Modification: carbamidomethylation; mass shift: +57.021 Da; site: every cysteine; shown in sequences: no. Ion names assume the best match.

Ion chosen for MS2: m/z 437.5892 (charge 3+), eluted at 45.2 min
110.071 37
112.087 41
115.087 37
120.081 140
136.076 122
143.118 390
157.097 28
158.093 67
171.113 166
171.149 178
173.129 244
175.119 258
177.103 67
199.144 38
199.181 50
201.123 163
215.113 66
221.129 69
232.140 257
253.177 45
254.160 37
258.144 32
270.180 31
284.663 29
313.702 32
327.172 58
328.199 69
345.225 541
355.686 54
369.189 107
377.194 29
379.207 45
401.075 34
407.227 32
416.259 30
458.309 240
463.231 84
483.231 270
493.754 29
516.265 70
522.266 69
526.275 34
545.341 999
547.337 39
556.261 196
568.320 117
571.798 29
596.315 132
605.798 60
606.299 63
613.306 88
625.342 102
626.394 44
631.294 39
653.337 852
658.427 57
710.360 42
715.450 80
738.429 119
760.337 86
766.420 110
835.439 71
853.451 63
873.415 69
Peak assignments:
175.119 y1 +R
232.140 y2 +G
345.225 y3 +L
458.309 y4 +L
545.341 y5 +S
658.427 y6 +I
715.450 y7 +G
254.160 b2 +RP
369.189 b3 +D
483.231 b5 +GG
596.315 b6 +L
653.337 b7 +G
327.172 b7 2+
766.420 b8 +I
853.451 b9 +S
158.093 y1-NH3
215.113 y2-NH3
328.199 y3-NH3
835.439 b9-H2O
568.320 a6
625.342 a7
738.429 a8
143.118 int(GL-CO)
171.113 int(GL)
173.129 int(IS-CO)
201.123 int(IS)
258.144 int(GIS)
112.087 Imm-R-NH3
Proposed peptides:
#1 RPDGGLGISLLGR: 99%
Mods: none | Formula: C56H99N19O17 | Monoisotopic mass: 1309.7466 Da | Precursor mass error: -0.7 ppm | Matched intensity: 72% | Cleavages seen: 10 of 12 | Source protein: SnoaL-like domain-containing protein (FRAAL1386, Q0RQX8) | Residues: 84-96 | Residues the ladder does not order: R1-P2

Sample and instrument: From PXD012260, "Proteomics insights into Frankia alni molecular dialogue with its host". The sample was prepared from Frankia alni ACN14a. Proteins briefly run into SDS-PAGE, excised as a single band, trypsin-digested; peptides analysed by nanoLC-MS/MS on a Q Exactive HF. Experimental condition: strain: ACN14a. Digest: trypsin.